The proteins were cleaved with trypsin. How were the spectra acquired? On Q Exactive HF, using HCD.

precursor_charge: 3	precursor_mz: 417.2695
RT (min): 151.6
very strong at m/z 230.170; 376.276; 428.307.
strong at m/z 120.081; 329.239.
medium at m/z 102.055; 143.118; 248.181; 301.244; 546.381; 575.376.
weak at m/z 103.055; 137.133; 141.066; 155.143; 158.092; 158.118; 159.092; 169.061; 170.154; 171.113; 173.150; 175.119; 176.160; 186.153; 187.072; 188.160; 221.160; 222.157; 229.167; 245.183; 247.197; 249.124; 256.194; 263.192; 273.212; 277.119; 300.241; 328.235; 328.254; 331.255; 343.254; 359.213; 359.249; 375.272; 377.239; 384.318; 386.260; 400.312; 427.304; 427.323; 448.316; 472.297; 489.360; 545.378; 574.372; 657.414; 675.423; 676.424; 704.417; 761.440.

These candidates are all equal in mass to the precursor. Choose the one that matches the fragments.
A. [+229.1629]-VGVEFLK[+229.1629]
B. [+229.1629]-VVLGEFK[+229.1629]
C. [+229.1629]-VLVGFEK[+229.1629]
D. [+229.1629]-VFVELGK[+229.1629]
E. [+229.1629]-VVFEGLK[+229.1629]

[+229.1629]-VVFEGLK[+229.1629] (E). Matching b and y ions: 6 for A, 3 for B, 2 for C, 6 for D and 10 for E.

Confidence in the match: almost certain, 99%
Interpreted peaks: 102.055 -> E immonium | 120.081 -> F immonium | 143.118 -> internal GL-28 | 169.061 -> internal EG-18 | 171.113 -> internal GL | 187.072 -> internal EG | 230.170 -> tag ion | 245.183 -> y2(2+) | 249.124 -> internal FE-28 | 277.119 -> internal FE | 301.244 -> a1 | 329.239 -> b1 | 359.249 -> y1-17 | 376.276 -> y1 | 400.312 -> a2 | 428.307 -> b2 | 489.360 -> y2 | 546.381 -> y3 | 575.376 -> b3 | 657.414 -> y4-18 | 675.423 -> y4 | 676.424 -> a4 | 704.417 -> b4 | 761.440 -> b5